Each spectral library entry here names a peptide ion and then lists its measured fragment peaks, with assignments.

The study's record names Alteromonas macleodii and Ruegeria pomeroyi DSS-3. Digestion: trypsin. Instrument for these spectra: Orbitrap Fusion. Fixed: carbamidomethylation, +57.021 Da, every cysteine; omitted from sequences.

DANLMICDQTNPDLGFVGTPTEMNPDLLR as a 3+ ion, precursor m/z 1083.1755
159.076 (90) (a2)
175.119 (203) (y1)
187.071 (83) (b2)
199.107 (80) (internal TP)
213.087 (190) (internal PD)
217.082 (99)
301.114 (440) (b3)
326.172 (125) (internal PDL)
339.130 (110)
357.141 (85)
383.192 (92) (internal PDLG)
386.204 (128) (a4)
401.287 (229) (y3)
414.198 (353) (b4)
452.214 (101)
472.167 (82)
528.210 (107) (b5-NH3)
545.237 (266) (b5)
573.215 (215)
593.300 (202) (y10^2)
613.370 (258) (y5)
641.295 (110) (b6-NH3)
658.321 (139) (b6)
727.412 (159) (y6)
748.399 (660)
858.452 (200) (y7)
863.435 (124)
987.494 (120) (y8)
1088.540 (111) (y9)
1185.592 (999) (y10)
1188.589 (505)
1286.635 (132) (y11)
1302.631 (143)
1323.622 (102)
1325.645 (178) (y12-H2O)
1343.662 (716) (y12)
1373.673 (112)
1442.732 (173) (y13)
1460.745 (103)
1646.820 (104) (y15)
Confidence: very strong

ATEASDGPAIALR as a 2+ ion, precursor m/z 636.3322
155.081 (545) (b2-H2O)
158.092 (179) (y1-NH3)
173.092 (386) (b2)
175.119 (575) (y1)
186.087 (100)
199.180 (373)
201.087 (146) (internal EA)
203.102 (109) (internal TE-CO)
213.087 (112) (internal TE-H2O)
231.096 (139) (internal TE)
263.139 (225)
270.109 (105) (internal DGP)
284.123 (464) (b3-H2O)
288.203 (134) (y2)
302.135 (243) (b3)
317.193 (113)
359.240 (299) (y3)
472.322 (105) (y4)
503.254 (175)
616.342 (98)
640.417 (311) (y6)
687.380 (96)
688.359 (259)
697.434 (999) (y7)
758.416 (135)
812.461 (351) (y8)
829.451 (241)
843.342 (202)
860.477 (124)
899.493 (698) (y9)
914.417 (88)
942.404 (262)
956.439 (98)
957.515 (211)
958.493 (103)
970.532 (472) (y10)
975.509 (255)
1069.504 (99)
1099.573 (216) (y11)
1181.605 (98)
Confidence: very strong

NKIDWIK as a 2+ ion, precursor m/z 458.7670
158.092 (109)
159.091 (554) (imm(W))
170.060 (193)
171.149 (289)
175.119 (512)
184.108 (201)
197.128 (217)
198.124 (125)
209.092 (555)
215.139 (393)
226.118 (305) (b2-NH3)
229.118 (146)
243.148 (152) (b2)
260.197 (226) (y2)
272.175 (132)
274.187 (112)
288.203 (108)
302.113 (208)
303.177 (175)
338.181 (117)
356.229 (112) (b3)
387.271 (203)
406.737 (283)
415.198 (412) (internal IDW)
416.261 (247)
446.276 (253) (y3)
450.253 (142) (p-NH3^2)
516.314 (194)
545.313 (285)
553.277 (159)
561.303 (323) (y4)
591.309 (111)
603.346 (529)
657.333 (117) (b5)
660.329 (609)
674.385 (999) (y5)
714.378 (118)
752.356 (234)
773.415 (260)
804.399 (132)
Confidence: very strong